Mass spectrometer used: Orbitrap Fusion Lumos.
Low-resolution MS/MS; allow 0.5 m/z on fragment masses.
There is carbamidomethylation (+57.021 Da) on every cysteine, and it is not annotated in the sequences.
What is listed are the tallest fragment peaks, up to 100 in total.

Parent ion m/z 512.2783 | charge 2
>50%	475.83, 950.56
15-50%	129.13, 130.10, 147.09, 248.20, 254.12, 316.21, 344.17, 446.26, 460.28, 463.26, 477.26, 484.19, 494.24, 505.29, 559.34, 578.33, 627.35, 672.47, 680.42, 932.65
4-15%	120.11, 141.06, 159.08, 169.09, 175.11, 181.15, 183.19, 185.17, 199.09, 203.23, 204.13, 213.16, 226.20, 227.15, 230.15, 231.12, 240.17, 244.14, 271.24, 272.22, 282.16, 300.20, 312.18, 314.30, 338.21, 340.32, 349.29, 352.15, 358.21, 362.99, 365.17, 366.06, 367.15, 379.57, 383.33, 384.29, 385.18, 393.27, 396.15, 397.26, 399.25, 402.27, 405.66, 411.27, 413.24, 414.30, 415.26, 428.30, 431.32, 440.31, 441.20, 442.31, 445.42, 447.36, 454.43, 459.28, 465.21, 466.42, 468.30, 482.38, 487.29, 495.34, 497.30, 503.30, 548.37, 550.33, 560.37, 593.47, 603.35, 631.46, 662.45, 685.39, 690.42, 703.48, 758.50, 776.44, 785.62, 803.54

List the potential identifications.
S[+79.9663]IAIIELGK (0.99)

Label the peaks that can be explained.
y1-H2O: 129.13
y1: 147.09
b2-H3PO4: 183.19
y2: 204.13
b3-H3PO4: 254.12
y3-NH3: 300.20
b3: 352.15
y4-H2O: 428.30
y4: 446.26
y4 iso1: 447.36
prec-H3PO4²⁺: 463.26
b4: 465.21
prec-H2O²⁺: 503.30
a5: 550.33
y5: 559.34
b5: 578.33
y6: 672.47

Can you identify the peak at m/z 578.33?
Ion: b5. m/z: 578.33. Corresponds to the first 5 residues (SIAII), charge 1+.

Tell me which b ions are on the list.
b3, b4 and b5.